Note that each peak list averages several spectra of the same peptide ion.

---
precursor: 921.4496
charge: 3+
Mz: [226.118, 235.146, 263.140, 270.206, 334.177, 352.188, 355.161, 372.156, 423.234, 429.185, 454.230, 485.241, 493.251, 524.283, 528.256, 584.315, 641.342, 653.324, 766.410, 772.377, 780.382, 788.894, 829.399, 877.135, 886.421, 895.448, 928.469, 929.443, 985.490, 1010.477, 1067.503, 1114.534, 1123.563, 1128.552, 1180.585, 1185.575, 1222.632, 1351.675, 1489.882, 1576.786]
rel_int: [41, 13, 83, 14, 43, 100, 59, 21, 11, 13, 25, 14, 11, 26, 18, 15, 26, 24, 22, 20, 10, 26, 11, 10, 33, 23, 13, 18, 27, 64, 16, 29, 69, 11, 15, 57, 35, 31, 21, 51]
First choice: AHY[+42.0106]VLM[+15.9949]NVEAPQEVIDELETTFR - 0.90
Mods: acetylation on Y3 and oxidation on M6 | Molecular formula: C122H188N30O41S | Theoretical neutral mass: 2761.3269 Da | Bond coverage: 10 of 22 | Protein: Small ribosomal subunit protein bS6 (rpsF, P02358) | Protein positions: 57-79 | Order not shown by the fragments: A1-A10, P11-Q12, T21-R23
Fragment matches:
int(PQE) 355.161
y3 423.234
int(PQEV) 454.230
y4 524.283
y5 653.324
y6 766.410
y13-17^2 780.382
y13^2 788.894
y7 895.448
y8 1010.477
y9 1123.563
y10 1222.632
y11 1351.675
y13 1576.786

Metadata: The sample under study is from Escherichia coli. Fragmentation method: HCD.